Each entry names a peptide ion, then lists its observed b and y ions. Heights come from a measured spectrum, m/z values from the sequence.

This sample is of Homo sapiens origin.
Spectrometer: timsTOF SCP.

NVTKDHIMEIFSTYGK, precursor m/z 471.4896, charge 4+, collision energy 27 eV
315.166[69] b3
348.177[40] b6++
367.198[75] y3
404.719[49] b7++
468.245[38] y4
470.239[56] b8++
534.761[100] b9++
555.277[44] y5
558.288[54] b5
591.303[16] b10++
695.347[54] b6
702.346[37] y6
835.416[15] y14++

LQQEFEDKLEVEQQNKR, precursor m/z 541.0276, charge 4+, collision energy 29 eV
242.150[32] b2
303.214[31] y2
337.191[55] y5++
370.208[30] b3
401.712[100] y6++
417.257[62] y3
451.246[32] y7++
515.767[64] y8++
545.315[73] y4
566.288[10] b9++
572.309[99] y9++
630.809[42] b10++
636.357[42] y10++
646.320[37] b5
673.374[66] y5
680.343[56] b11++
693.870[41] y11++
758.392[38] y12++
802.417[55] y6
831.926[59] y13++
890.389[35] b7
896.447[32] y14++
901.485[47] y7
929.945[37] b15++
1030.528[36] y8
1260.611[23] b10

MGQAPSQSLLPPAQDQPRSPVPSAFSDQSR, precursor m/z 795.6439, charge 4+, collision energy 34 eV
317.128[20] b3
370.172[83] y6++
390.210[93] y3
497.733[100] y9++
505.237[28] y4
592.269[9] y5
700.308[27] b7
739.337[60] y6
787.340[34] b8
810.374[64] y7
829.916[52] y15++
897.406[45] y8
900.424[40] b9
951.459[23] y17++
994.459[60] y9
995.494[21] b19++
1013.508[43] b10
1035.504[46] y19++
1084.030[41] y20++
1658.824[45] y15

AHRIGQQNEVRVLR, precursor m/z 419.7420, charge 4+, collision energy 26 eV
321.724[100] y5++
332.188[47] b6++
387.271[49] y3
443.267[79] y7++
507.296[62] y8++
517.760[37] b9++
535.310[65] b5
571.325[65] y9++
656.378[33] y11++

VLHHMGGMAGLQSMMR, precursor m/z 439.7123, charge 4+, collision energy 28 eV
306.159[38] y2
350.219[26] b3
366.684[78] b7++
432.204[100] b8++
437.200[42] y3
467.723[52] b9++
487.278[25] b4
524.232[50] y4
618.318[23] b5
635.282[21] y12++
652.291[55] y5
732.361[27] b7
991.460[42] b10
1104.544[40] b11

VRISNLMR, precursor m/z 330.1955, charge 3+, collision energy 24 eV
256.177[46] b2
306.159[51] y2
369.261[22] b3
419.243[100] y3
456.293[63] b4
533.286[39] y4
570.336[18] b5
620.318[36] y5

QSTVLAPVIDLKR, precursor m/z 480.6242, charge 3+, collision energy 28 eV
216.098[31] b2
303.214[23] y2
317.146[20] b3
416.214[18] b4
416.298[30] y3
420.769[92] y7++
456.287[21] y8++
512.829[31] y9++
529.298[37] b5
531.325[45] y4
600.335[7] b6
633.377[20] b12++
644.409[100] y5
743.477[9] y6
840.530[20] y7
911.567[8] y8
1024.651[10] y9

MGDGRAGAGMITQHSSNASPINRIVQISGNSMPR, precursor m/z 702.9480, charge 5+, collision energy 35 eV
272.172[47] y2
323.142[65] b7++
403.212[45] y3
490.244[68] y4
517.219[41] b5
559.758[98] b12++
604.287[56] y5
645.277[62] b7
661.309[10] y6
679.372[43] y12++
692.316[11] b14++
735.832[97] b15++
736.394[93] y13++
748.341[27] y7
773.336[49] b9
836.370[73] b17++
841.462[71] y15++
861.425[29] y8
884.978[100] y16++
977.518[53] y18++
1017.460[33] b11

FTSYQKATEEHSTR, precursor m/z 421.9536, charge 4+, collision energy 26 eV
250.632[100] y4++
276.167[64] y2
315.154[59] y5++
363.199[44] y3
430.199[64] y7++
465.717[55] y8++
500.258[79] y4
529.765[93] y9++
593.794[66] y10++
629.300[93] y5
675.326[35] y11++
758.343[64] y6
859.390[28] y7
930.428[27] y8
1058.522[29] y9

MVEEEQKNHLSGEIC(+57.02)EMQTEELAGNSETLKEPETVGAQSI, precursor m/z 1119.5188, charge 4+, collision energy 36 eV
347.193[100] y3
475.251[91] y5
574.320[100] y6
579.804[72] y11++
619.795[89] b10++
636.346[72] y12++
675.367[79] y7
804.410[41] y8
901.463[68] y9
957.422[100] b16++